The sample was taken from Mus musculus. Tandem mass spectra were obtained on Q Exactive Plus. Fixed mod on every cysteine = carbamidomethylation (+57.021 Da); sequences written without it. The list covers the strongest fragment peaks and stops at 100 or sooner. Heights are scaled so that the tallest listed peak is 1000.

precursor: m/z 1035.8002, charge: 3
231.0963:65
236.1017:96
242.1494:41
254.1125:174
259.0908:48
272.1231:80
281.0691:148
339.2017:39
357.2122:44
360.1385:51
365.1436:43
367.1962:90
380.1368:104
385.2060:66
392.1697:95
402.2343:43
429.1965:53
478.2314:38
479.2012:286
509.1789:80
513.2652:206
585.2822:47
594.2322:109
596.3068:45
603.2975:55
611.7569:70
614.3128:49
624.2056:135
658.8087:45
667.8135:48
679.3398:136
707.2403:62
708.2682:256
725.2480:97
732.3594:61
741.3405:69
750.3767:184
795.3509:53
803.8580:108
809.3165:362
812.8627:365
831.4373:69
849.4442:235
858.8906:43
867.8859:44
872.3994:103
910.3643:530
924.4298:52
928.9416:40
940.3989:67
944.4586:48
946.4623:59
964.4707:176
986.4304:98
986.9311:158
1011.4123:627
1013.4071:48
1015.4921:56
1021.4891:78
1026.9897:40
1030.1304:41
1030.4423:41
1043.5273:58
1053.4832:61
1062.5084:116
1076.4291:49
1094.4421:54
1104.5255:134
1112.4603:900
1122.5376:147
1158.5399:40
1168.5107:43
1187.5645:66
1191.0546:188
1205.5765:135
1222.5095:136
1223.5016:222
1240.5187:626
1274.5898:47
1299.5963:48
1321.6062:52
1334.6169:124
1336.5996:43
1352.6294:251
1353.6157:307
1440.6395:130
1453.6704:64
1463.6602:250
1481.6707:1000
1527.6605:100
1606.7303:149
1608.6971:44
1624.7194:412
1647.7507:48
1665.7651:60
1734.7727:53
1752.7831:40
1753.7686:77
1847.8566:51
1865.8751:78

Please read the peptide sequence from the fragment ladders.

Precursor (3+) at m/z 1035.8002: neutral mass 3104.379 Da.

Here is the y series, read from the C-terminus and starting from water plus a proton (19.018):
y 392.1697: +373.1519 = a gap of unknown composition
y 479.2012: +87.0315 = S
y 594.2322: +115.0310 = D
y 708.2682: +114.0360 = N
y 809.3165: +101.0483 = T
y 910.3643: +101.0478 = T
y 1011.4123: +101.0480 = T
y 1112.4603: +101.0480 = T
y 1240.5187: +128.0584 = Q
y 1440.6395: +200.1208 = a gap, perhaps L/I + S, or T + V
y 1527.6605: +87.0210 = S
y 1624.7194: +97.0589 = P
y 1753.7686: +129.0492 = E
Intact peptide (MH+) less the final y ion: 1351.62 = a gap of unknown composition

b series from the N-terminal end, starting value H+ (1.007):
b 429.1965: +428.1892 = a gap of unknown composition
b 679.3398: +250.1433 = a gap, perhaps H + L/I
b 750.3767: +71.0369 = A
b 849.4442: +99.0675 = V
b 964.4707: +115.0265 = D
b 1021.4891: +57.0184 = G
b 1122.5376: +101.0485 = T
b 1352.6294: +230.0918 = a gap, perhaps E + T, or M + V
b 1481.6707: +129.0413 = E
b 1665.7651: +184.0944 = a gap, perhaps P + S
b 1752.7831: +87.0180 = S
b 1865.8751: +113.0920 = L/I

Reading, N- to C-terminus: [428.1892][250.1433]AVDGT[230.0918]EPSSLQTTTTNDS[373.1519] (unresolved stretches are given as masses). L stands for leucine or isoleucine, which have the same mass.

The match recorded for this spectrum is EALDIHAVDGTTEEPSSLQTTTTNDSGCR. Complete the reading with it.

The gap of 428.1892 is EALD, calculated 428.191.
The gap of 250.1433 is IH, calculated 250.143.
The gap of 230.0918 is TE, calculated 230.090.
The gap of 373.1519 is GC(+57.02)R, calculated 373.153.
Calculated mass 3104.384 Da; observed 3104.379 Da.

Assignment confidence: firm, 99%
Peak identities: y3 at 392.17; y4 at 479.20; y5 at 594.23; y6 at 708.27; y7 at 809.32; y8 at 910.36; y9 at 1011.41; y10 at 1112.46; y11 at 1240.52; y13 at 1440.64; y14 at 1527.66; y15 at 1624.72; y15(2+) at 812.86; y16 at 1753.77; b4 at 429.20; b6 at 679.34; b7 at 750.38; b8 at 849.44; b9 at 964.47; b10 at 1021.49; b11 at 1122.54; b13 at 1352.63; b14 at 1481.67; b14(2+) at 741.34; b16 at 1665.77; b17 at 1752.78; b18 at 1865.88; y4-H2O(2+) at 231.10; y10-H2O at 1094.44; y11-H2O at 1222.51; y11-NH3 at 1223.50; y11-H2O(2+) at 611.76; y15-H2O(2+) at 803.86; b7-H2O at 732.36; b8-H2O at 831.44; b9-H2O at 946.46; b11-H2O at 1104.53; b12-H2O at 1205.58; b12-H2O(2+) at 603.30; b13-H2O at 1334.62; b13-H2O(2+) at 667.81; b14-H2O at 1463.66; b16-H2O at 1647.75; b17-H2O at 1734.77; b17-H2O(2+) at 867.89; b18-H2O at 1847.86; b18-H2O(2+) at 924.43; b23-NH3(2+) at 1191.05; a14 at 1453.67; parent-NH3(3+) at 1030.13; internal-LQ at 242.15; internal-EE at 259.09; internal-VDG at 272.12; internal-TEE at 360.14; internal-PSSL at 385.21; internal-PSSLQ at 513.27; internal-PSSLQT at 614.31; b13 isotope at 1353.62